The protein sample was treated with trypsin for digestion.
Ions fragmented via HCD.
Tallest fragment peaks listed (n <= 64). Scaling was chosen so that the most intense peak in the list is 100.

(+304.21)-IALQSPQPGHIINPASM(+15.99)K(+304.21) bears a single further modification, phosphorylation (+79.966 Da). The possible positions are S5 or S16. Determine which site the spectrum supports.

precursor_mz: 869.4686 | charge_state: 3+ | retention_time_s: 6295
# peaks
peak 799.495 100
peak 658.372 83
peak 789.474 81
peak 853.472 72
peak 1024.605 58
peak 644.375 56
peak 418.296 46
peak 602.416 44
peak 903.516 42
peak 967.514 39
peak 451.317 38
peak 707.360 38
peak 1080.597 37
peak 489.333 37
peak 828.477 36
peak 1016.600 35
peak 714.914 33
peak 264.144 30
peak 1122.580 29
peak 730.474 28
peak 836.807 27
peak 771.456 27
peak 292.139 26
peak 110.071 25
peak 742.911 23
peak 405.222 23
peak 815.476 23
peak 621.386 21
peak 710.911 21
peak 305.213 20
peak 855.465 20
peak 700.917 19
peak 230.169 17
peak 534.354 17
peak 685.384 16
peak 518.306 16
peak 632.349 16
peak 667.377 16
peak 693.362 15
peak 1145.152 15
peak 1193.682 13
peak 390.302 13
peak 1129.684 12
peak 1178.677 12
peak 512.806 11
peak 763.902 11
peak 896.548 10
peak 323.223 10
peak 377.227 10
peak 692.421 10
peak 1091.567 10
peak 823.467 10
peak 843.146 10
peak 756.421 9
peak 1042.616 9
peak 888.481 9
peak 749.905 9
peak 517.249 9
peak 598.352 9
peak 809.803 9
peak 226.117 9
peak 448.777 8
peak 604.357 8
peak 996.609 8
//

The ions b10(2+) at 707.360, y5 at 853.472 and y6 at 967.514 fit S5 and not S16. The modification resides on S5; written in full, (+304.21)-IALQS(+79.97)PQPGHIINPASM(+15.99)K(+304.21).

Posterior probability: 99%
Ion assignments: 110.07 Imm-H; 226.12 internal-PQ; 292.14 internal-PGH; 305.21 intact tag; 390.30 a1; 405.22 internal-PGHI; 418.30 b1; 451.32 y1; 489.33 b2; 517.25 internal-PQPGH; 518.31 internal-PGHII; 534.35 y2-CH4SO; 598.35 y2; 602.42 b3; 621.39 y3-CH4SO; 632.35 internal-PGHIIN; 658.37 b10-H3PO4(2+); 667.38 y3-H2O; 685.38 y3; 692.42 y4-CH4SO; 707.36 b10(2+); 710.91 y11-CH4SO(2+); 714.91 b11-H3PO4(2+); 730.47 b4; 742.91 y11(2+); 756.42 y4; 763.90 b11(2+); 771.46 b12-H3PO4(2+); 789.47 y5-CH4SO; 799.50 b5-H3PO4; 823.47 y13-CH4SO(2+); 828.48 b13-H3PO4(2+); 836.81 parent-H3PO4(3+); 853.47 y5; 855.47 y13(2+); 896.55 b6-H3PO4; 903.52 y6-CH4SO; 967.51 y6; 1016.60 y7-CH4SO; 1024.61 b7-H3PO4; 1080.60 y7; 1122.58 b7; 1129.68 y8-CH4SO; 1178.68 b9-H3PO4; 1193.68 y8